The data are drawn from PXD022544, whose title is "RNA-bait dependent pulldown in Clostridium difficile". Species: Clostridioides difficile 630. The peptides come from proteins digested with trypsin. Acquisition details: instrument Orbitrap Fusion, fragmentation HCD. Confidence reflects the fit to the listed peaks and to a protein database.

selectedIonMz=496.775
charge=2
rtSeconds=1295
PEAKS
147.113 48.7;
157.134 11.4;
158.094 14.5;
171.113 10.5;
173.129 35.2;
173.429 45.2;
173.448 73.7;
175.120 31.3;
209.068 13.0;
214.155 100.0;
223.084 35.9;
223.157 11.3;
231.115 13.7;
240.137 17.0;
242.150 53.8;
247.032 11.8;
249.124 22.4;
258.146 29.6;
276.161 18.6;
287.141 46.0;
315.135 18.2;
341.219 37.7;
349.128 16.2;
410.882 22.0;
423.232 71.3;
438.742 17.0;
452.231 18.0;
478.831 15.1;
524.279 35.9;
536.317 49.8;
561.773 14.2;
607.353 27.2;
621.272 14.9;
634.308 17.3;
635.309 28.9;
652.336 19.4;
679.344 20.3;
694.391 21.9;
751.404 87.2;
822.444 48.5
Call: (+42.01)-KAVQTFEK 0.75 or K(+42.01)AVQTFEK 0.15
Taxon: Clostridioides difficile
Measured neutral mass: 991.535 Da
Peaks accounted for (top candidate):
  147.113 y1
  276.161 y2
  423.232 y3
  524.279 y4
  652.336 y5
  751.404 y6
  822.444 y7
  171.113 b1
  242.150 b2
  341.219 b3
  258.146 y2-H2O
  635.309 y5-NH3
  214.155 a2
  231.115 internal-TF-H2O
  249.124 internal-TF